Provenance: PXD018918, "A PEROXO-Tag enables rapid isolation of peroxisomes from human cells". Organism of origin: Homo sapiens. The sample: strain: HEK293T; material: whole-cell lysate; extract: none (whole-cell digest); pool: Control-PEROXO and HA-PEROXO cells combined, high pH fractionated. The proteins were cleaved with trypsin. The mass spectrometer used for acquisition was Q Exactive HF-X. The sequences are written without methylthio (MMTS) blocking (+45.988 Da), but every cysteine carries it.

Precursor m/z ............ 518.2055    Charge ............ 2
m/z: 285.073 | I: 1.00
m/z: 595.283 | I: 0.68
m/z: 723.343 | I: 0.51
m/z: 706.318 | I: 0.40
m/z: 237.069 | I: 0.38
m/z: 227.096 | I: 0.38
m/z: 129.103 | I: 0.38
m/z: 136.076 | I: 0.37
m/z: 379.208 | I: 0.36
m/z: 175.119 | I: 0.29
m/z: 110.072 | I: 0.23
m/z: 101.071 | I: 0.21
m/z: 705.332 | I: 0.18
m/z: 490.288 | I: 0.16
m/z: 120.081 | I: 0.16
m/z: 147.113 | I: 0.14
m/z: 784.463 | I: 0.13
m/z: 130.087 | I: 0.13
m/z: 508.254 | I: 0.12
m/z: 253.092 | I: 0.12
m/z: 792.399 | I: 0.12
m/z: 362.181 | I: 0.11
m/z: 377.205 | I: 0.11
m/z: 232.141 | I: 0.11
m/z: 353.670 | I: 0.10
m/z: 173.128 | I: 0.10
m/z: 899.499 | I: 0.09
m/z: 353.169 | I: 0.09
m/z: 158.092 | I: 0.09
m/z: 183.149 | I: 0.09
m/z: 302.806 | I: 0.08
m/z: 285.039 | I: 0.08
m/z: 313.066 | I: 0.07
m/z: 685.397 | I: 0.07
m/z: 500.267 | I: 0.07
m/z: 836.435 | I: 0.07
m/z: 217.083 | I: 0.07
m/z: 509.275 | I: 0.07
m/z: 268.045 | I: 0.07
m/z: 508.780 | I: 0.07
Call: CYQSEFGR
Est. probability: 0.99
Formula: C43H62N12O14S2; Calculated monoisotopic mass: 1034.3950 Da; Precursor mass error: +1.4 ppm; Explained intensity: 60%; Bond coverage: 6 of 7; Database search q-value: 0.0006; Protein match: Annexin A7 (ANXA7, P20073); Location: 298-305; Species: Homo sapiens; Observed mass: 1034.396 Da; Order not shown by the fragments: C1-Y2
Assigned peaks: imm. Q = 101.07, imm. F = 120.08, imm. Y = 136.08, y1-NH3 = 158.09, y1 = 175.12, SE internal = 217.08, y2 = 232.14, a2 = 285.07, b2 = 313.07, y6-H2O(2+) = 353.17, y6(2+) = 362.18, y3 = 379.21, y4 = 508.25, y5 = 595.28, y6-H2O = 705.33, y6-NH3 = 706.32, y6 = 723.34